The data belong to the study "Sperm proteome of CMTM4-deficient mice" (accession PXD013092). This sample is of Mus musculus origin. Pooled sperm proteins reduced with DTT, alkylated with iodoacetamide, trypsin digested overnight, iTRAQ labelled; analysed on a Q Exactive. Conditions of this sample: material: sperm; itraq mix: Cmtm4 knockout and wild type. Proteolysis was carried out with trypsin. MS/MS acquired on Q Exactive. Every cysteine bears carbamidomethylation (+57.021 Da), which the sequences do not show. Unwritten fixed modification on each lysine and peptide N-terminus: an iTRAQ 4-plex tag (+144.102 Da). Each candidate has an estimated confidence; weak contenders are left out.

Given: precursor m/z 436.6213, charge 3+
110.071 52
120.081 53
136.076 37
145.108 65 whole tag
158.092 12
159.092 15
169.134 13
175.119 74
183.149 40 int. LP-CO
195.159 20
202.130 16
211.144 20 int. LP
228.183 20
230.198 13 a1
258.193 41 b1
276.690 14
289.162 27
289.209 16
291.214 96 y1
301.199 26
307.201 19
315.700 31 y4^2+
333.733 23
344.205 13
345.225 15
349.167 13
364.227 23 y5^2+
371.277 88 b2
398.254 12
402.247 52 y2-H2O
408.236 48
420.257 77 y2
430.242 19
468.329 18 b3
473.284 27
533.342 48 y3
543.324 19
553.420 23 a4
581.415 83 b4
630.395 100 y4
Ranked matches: {"LLPLPPLEK": "secure"}
PTMs: only the fixed ones | Elemental formula: C58[13C]6H110N12[15N]2O14 | Calculated mass: 1306.8468 Da | Precursor error: -3.6 ppm | Intensity explained: 58% | Bonds covered: 8 of 8 | Observed mass: 1306.842 Da | Residues whose order the peaks leave open: none